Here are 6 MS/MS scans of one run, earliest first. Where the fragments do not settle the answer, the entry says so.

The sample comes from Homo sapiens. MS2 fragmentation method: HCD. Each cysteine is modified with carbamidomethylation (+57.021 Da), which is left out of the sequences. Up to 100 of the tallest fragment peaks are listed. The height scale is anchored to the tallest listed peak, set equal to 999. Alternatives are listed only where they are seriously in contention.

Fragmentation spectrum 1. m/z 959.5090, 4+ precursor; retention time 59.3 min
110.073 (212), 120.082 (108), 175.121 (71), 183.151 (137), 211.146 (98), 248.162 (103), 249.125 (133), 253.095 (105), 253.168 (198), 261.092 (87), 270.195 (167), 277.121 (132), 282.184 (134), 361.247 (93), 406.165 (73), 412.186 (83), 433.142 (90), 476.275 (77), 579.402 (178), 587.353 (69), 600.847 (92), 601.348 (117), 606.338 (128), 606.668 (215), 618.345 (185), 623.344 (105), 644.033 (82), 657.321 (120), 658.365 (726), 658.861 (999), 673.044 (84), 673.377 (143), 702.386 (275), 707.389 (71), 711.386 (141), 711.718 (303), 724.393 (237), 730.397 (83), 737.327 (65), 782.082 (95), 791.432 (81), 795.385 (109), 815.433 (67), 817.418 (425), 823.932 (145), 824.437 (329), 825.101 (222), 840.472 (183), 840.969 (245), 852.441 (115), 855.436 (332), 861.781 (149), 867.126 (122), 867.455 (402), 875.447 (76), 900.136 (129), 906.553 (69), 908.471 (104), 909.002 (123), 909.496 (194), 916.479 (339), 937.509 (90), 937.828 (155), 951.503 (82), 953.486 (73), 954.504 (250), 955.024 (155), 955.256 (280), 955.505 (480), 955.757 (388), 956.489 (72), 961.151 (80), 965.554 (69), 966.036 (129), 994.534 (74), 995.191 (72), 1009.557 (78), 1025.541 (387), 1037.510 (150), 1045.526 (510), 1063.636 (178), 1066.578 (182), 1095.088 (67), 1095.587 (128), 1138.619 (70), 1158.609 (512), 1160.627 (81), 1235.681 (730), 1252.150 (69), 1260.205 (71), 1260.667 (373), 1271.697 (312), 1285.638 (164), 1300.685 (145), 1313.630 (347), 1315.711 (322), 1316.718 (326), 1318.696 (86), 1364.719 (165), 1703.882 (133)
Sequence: LRPVLPTQ(+0.98)SAHDPPAVHLSNGPGQEPIAVMTFDLTK, highly likely, 90%; LRPVLPTQSAHDPPAVHLSN(+0.98)GPGQEPIAVMTFDLTK, less likely, 5%
Formula: C171H272N46O52S
Mass error: +7.7 ppm
Protein's organism: Homo sapiens
What each peak is for the first candidate: 110.073 -> immonium H, 120.082 -> immonium F, 175.121 -> b3-18^2, 183.151 -> int LP-28, 211.146 -> int LP, 248.162 -> y2, 249.125 -> int TF, 253.095 -> int HD, 253.168 -> b2-17, 270.195 -> b2, 282.184 -> int PIA, 361.247 -> y3, 412.186 -> int PGQE, 476.275 -> y4, 579.402 -> b5, 601.348 -> b11^2, 606.668 -> b17^3, 618.345 -> y11^2, 623.344 -> y5, 658.861 -> b12^2, 673.377 -> b19^3, 707.389 -> b13^2, 711.386 -> b20^3, 711.718 -> b20^3 13C, 724.393 -> y6, 730.397 -> b21^3, 791.432 -> b15^2, 815.433 -> y15-17^2, 823.932 -> y15^2, 824.437 -> b24^3, 840.969 -> b16^2, 852.441 -> y16^2, 855.436 -> y7, 867.455 -> b25^3, 906.553 -> b8, 909.496 -> b17^2, 937.509 -> b27^3, 954.504 -> y8, 955.256 -> prec-17^4, 955.505 -> prec-17^4 13C, 955.757 -> prec-17^4 13C2, 966.036 -> b18^2, 1009.557 -> b19^2, 1025.541 -> y9, 1066.578 -> b20^2, 1095.088 -> b21^2, 1095.587 -> b21^2 13C, 1138.619 -> y10, 1235.681 -> y11, 1300.685 -> b25^2, 1316.718 -> b12, 1364.719 -> y12, 1703.882 -> y16

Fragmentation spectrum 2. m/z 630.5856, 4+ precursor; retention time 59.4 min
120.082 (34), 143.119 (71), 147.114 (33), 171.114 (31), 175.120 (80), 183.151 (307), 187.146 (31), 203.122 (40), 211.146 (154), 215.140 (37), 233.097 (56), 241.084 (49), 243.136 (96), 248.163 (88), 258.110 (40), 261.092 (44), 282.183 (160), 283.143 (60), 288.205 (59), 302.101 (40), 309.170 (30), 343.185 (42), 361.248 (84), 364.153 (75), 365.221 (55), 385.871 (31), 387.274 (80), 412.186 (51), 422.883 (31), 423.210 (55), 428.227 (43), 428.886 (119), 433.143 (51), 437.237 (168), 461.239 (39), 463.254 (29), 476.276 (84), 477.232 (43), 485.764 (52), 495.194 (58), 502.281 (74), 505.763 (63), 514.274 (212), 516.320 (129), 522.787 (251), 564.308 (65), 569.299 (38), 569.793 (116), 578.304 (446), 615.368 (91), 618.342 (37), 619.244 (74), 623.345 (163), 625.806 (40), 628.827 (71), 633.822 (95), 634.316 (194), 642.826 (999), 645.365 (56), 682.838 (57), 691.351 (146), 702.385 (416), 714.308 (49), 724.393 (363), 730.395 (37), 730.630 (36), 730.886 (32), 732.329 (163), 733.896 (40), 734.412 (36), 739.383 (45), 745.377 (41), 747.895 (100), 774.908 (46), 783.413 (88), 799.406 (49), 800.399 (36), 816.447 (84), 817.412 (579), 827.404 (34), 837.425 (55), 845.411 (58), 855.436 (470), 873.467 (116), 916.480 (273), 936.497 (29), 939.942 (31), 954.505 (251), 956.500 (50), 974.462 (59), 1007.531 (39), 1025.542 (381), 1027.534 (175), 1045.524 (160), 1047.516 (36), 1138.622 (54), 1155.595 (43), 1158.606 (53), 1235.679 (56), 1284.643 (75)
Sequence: PPAVHLSNGPGQEPIAVMTFDLTK, almost certain, 99%
Formula: C113H179N29O34S
Mass error: +9.6 ppm
Protein's organism: Homo sapiens
What each peak is: 120.082 -> immonium F, 143.119 -> int AV-28, 147.114 -> y1, 171.114 -> int AV, 183.151 -> int PI-28, 187.146 -> int LT-28, 211.146 -> int PI, 215.140 -> int LT, 233.097 -> int MT, 248.163 -> y2, 258.110 -> int QE, 282.183 -> int PIA, 283.143 -> int PGQ, 361.248 -> y3, 364.153 -> int TFD, 365.221 -> b4, 412.186 -> int PGQE, 428.227 -> b9-18^2, 437.237 -> b9^2, 476.276 -> y4, 485.764 -> b10^2, 495.194 -> int MTFD, 502.281 -> b5, 505.763 -> b11-17^2, 514.274 -> b11^2, 569.299 -> b12-18^2, 569.793 -> b12-17^2, 578.304 -> b12^2, 615.368 -> b6, 618.342 -> y11^2, 623.345 -> y5, 633.822 -> b13-18^2, 634.316 -> b13-17^2, 642.826 -> b13^2, 682.838 -> b14-17^2, 691.351 -> b14^2, 724.393 -> y6, 739.383 -> b15-17^2, 747.895 -> b15^2, 783.413 -> b16^2, 816.447 -> b8, 837.425 -> y7-18, 855.436 -> y7, 873.467 -> b9, 936.497 -> y8-18, 954.505 -> y8, 1007.531 -> y9-18, 1025.542 -> y9, 1027.534 -> b11, 1138.622 -> y10, 1155.595 -> b12, 1235.679 -> y11, 1284.643 -> b13
Likely co-fragmented peptide: MEGDSVLLEVDGEEVLR (3+), giving 175.120 -> y1, 261.092 -> b2, 288.205 -> y2, 387.274 -> y3, 433.143 -> b4, 516.320 -> y4, 619.244 -> b6, 645.365 -> y5, 702.385 -> y6, 732.329 -> b7, 817.412 -> y7, 845.411 -> b8, 916.480 -> y8, 974.462 -> b9, 1045.524 -> y9, 1158.606 -> y10

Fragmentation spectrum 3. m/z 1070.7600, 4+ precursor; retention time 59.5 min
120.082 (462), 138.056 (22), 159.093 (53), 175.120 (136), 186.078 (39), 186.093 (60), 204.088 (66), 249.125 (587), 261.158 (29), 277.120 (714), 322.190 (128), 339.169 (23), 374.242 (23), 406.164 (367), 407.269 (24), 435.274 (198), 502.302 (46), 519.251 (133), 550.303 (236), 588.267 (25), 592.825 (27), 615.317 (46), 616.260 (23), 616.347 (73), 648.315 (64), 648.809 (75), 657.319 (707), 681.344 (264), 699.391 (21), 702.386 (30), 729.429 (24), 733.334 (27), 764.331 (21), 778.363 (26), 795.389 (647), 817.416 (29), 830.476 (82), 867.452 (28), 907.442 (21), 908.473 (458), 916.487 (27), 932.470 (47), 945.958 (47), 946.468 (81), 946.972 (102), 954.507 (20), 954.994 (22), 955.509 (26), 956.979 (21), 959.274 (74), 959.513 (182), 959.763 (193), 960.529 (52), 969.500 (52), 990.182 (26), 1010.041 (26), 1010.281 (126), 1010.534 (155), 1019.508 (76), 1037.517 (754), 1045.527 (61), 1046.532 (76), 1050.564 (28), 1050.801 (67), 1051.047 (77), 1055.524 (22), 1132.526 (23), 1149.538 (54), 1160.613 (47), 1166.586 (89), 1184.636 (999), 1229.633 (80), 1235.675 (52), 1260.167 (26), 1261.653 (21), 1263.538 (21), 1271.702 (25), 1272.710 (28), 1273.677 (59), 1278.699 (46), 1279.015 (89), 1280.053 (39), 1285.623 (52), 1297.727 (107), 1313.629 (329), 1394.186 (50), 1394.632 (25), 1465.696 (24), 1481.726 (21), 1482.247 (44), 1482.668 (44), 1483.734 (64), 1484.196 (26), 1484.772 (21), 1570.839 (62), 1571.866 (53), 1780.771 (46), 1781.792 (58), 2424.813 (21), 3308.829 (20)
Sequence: QHQARIEIESFYEGEDFSETLTRAKFEELNMDLFR via the M+1 peak, more likely than not, 75%; QHQ(+0.98)ARIEIESFYEGEDFSETLTRAKFEELNMDLFR, less likely, 15%; none of these, less likely, 10%
Protein's organism: Homo sapiens
What each peak is for the first candidate: 120.082 -> immonium F, 175.120 -> y1, 249.125 -> int FE-28, 277.120 -> int FE, 322.190 -> y2, 406.164 -> int FEE, 435.274 -> y3, 519.251 -> int FEEL, 550.303 -> y4, 648.315 -> y10-18^2, 648.809 -> y10-17^2, 657.319 -> y10^2, 681.344 -> y5, 778.363 -> y6-17, 795.389 -> y6, 908.473 -> y7, 959.513 -> b8-17, 1019.508 -> y8-18, 1037.517 -> y8, 1149.538 -> y9-17, 1313.629 -> y10, 1483.734 -> b25^2

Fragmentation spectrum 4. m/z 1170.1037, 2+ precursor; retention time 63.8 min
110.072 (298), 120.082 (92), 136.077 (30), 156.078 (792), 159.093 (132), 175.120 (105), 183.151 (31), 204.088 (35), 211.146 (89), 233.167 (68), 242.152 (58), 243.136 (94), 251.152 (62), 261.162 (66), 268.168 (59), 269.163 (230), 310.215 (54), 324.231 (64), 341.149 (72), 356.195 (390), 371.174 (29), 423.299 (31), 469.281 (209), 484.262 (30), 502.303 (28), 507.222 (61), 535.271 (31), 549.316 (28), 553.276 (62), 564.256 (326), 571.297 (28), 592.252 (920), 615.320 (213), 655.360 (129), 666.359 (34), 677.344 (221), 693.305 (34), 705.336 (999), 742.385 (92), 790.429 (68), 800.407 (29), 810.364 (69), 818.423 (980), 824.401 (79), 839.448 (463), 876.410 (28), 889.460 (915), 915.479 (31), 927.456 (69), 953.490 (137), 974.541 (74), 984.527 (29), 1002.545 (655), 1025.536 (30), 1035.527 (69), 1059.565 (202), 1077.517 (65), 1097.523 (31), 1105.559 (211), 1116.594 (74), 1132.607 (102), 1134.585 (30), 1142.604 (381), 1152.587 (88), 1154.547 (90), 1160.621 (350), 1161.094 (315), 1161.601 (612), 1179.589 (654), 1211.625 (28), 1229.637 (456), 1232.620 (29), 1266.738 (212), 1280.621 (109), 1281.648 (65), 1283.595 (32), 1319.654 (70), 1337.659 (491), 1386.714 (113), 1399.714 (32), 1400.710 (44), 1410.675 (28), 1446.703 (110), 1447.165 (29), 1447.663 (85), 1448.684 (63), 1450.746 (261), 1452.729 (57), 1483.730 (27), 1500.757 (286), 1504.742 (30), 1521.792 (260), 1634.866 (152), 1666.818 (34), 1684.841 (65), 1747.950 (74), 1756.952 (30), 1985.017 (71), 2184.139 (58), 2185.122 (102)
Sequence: (-17.03)-QAAGSGHLLALGTPENPSWLSLH, almost certain, 99%
Formula: C105H159N29O32
Mass error: +9.5 ppm
Protein's organism: Homo sapiens
What each peak is: 110.072 -> immonium H, 156.078 -> y1, 159.093 -> immonium W, 242.152 -> int ALG, 251.152 -> y2-18, 269.163 -> y2, 341.149 -> int PEN, 356.195 -> y3, 371.174 -> int PSW, 469.281 -> y4, 484.262 -> int PSWL, 564.256 -> a7, 592.252 -> b7, 655.360 -> y5, 677.344 -> a8, 705.336 -> b8, 790.429 -> a9, 800.407 -> b9-18, 818.423 -> b9, 839.448 -> y7, 889.460 -> b10, 927.456 -> b19-17^2, 953.490 -> y8, 984.527 -> b11-18, 1002.545 -> b11, 1059.565 -> b12, 1142.604 -> b13-18, 1160.621 -> b13, 1161.094 -> prec-18^2, 1161.601 -> prec-18^2 13C, 1179.589 -> y10, 1319.654 -> y12-18, 1337.659 -> y12, 1386.714 -> b15, 1450.746 -> y13, 1483.730 -> b16-17, 1500.757 -> b16, 1504.742 -> y14-17, 1521.792 -> y14, 1634.866 -> y15, 1666.818 -> b18-18, 1684.841 -> b18, 1747.950 -> y16, 2184.139 -> b22

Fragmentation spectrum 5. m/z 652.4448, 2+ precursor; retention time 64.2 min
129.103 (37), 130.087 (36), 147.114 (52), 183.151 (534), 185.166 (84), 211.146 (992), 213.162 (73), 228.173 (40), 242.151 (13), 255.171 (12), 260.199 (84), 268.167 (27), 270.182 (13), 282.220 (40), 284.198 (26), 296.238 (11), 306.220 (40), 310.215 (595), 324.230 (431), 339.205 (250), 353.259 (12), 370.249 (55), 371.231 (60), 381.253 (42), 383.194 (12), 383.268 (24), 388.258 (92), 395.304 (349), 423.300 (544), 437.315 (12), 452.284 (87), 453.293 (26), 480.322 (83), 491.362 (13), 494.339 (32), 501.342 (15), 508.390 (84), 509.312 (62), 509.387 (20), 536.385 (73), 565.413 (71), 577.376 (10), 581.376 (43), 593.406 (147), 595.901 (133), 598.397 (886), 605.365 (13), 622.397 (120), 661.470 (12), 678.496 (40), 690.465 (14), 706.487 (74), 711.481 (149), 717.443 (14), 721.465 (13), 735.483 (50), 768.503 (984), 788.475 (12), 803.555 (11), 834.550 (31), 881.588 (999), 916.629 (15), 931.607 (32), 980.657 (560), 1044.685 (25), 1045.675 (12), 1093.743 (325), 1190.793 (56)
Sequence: LPLVLGLPLQLK, almost certain, 99%
Formula: C64H114N14O14
Mass error: +8.5 ppm
Protein's organism: Homo sapiens
What each peak is: 129.103 -> y1-18, 130.087 -> y1-17, 147.114 -> y1, 183.151 -> a2, 185.166 -> int LV-28, 211.146 -> b2, 213.162 -> int LV, 242.151 -> int LQ, 260.199 -> y2, 268.167 -> int GLP, 270.182 -> int VLG, 284.198 -> int LGL, 296.238 -> a3, 306.220 -> b3-18, 310.215 -> int PLV, 324.230 -> b3, 339.205 -> int PLQ, 370.249 -> y3-18, 371.231 -> y3-17, 381.253 -> int LGLP, 383.268 -> int LVLG, 388.258 -> y3, 395.304 -> a4, 423.300 -> b4, 480.322 -> int PLVLG, 501.342 -> y4, 508.390 -> a5, 536.385 -> b5, 565.413 -> a6, 581.376 -> y5-17, 593.406 -> b6, 595.901 -> y11^2, 598.397 -> y5, 678.496 -> a7, 706.487 -> b7, 711.481 -> y6, 768.503 -> y7, 881.588 -> y8, 916.629 -> b9, 980.657 -> y9, 1044.685 -> b10, 1093.743 -> y10, 1190.793 -> y11

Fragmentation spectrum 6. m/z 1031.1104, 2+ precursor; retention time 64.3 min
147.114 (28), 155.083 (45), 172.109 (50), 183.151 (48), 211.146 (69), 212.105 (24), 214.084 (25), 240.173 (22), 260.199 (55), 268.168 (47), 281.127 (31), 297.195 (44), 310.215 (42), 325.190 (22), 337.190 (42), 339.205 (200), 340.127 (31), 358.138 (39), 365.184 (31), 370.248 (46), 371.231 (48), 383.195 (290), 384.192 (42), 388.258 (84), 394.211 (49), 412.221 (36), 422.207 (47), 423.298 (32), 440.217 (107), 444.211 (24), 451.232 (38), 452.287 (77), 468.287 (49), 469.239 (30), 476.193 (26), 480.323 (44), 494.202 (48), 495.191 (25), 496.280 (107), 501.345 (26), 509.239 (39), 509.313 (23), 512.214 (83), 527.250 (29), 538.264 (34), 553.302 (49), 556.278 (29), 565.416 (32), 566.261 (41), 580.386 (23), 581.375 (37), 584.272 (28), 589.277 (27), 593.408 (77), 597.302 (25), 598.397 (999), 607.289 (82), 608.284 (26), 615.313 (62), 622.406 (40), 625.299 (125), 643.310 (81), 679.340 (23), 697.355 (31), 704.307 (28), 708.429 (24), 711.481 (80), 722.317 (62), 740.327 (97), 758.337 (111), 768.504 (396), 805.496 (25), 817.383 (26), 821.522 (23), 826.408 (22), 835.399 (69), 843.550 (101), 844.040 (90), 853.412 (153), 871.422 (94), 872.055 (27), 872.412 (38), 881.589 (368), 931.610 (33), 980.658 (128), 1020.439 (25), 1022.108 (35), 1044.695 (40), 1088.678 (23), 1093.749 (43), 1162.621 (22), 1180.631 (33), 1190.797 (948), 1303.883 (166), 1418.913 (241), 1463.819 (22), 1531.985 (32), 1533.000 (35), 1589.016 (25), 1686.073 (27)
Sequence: SSGSGPGLDLPLVLGLPLQLK, almost certain, 99%
Formula: C94H161N23O28
Mass error: +8.8 ppm
Protein's organism: Homo sapiens
What each peak is: 147.114 -> y1, 155.083 -> int GP, 183.151 -> int LP-28, 211.146 -> int LP, 212.105 -> int GPG, 214.084 -> b3-18, 260.199 -> y2, 268.168 -> int PGL, 310.215 -> int PLV, 325.190 -> int GPGL, 339.205 -> int PLQ, 358.138 -> b5-18, 370.248 -> y3-18, 371.231 -> y3-17, 383.195 -> int PGLD, 388.258 -> y3, 423.298 -> int LPLV, 452.287 -> int LPLQ, 480.323 -> int PLVLG, 496.280 -> int PGLDL, 501.345 -> y4, 512.214 -> b7-18, 581.375 -> y5-17, 593.408 -> int PLVLGL, 598.397 -> y5, 615.313 -> a8, 625.299 -> b8-18, 643.310 -> b8, 711.481 -> y6, 740.327 -> b9-18, 758.337 -> b9, 768.504 -> y7, 853.412 -> b10-18, 871.422 -> b10, 872.055 -> y17^2, 881.589 -> y8, 980.658 -> y9, 1022.108 -> prec-18^2, 1093.749 -> y10, 1162.621 -> b13-18, 1180.631 -> b13, 1190.797 -> y11, 1303.883 -> y12, 1418.913 -> y13, 1463.819 -> b16, 1531.985 -> y14, 1533.000 -> y14 13C, 1589.016 -> y15, 1686.073 -> y16